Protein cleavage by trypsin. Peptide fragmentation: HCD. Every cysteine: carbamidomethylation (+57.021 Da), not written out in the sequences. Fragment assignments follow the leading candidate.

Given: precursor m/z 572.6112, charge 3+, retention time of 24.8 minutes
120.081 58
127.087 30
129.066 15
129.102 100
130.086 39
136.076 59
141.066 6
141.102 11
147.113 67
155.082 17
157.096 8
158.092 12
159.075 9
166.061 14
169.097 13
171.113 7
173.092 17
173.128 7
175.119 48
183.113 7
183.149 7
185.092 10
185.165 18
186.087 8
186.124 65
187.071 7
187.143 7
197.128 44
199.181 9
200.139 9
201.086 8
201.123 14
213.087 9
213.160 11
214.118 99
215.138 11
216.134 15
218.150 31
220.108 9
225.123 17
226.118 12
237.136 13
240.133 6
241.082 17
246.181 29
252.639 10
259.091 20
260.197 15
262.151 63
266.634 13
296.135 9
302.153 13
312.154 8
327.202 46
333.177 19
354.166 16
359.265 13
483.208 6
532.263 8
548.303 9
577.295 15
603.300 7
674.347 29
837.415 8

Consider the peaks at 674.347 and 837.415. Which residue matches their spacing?
Observed difference: 163.068. Matching residue: tyrosine (Y). Residue mass: 163.063.

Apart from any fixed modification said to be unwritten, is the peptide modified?
No, none to report.

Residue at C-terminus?
R (arginine).

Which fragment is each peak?
175.12 -> y(1) +R, 262.15 -> y(2) +S, 577.30 -> y(5) +SLD, 674.35 -> y(6) +P, 837.42 -> y(7) +Y, 237.14 -> b(2) +VH, 532.26 -> b(5) +GTH, 266.63 -> b(5)++, 603.30 -> b(6) +A, 302.15 -> b(6)++, 158.09 -> y(1)-NH3, 296.14 -> HGT internal, 120.08 -> F immonium, 136.08 -> Y immonium

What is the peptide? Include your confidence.
1) VHGTHAFEYPSLDSR (very high)

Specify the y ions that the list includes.
y1, y2, y5, y6 and y7.

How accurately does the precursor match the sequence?
Calc. m/z 572.6094, error +3.2 ppm.

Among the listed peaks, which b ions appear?
b2, b5 and b6.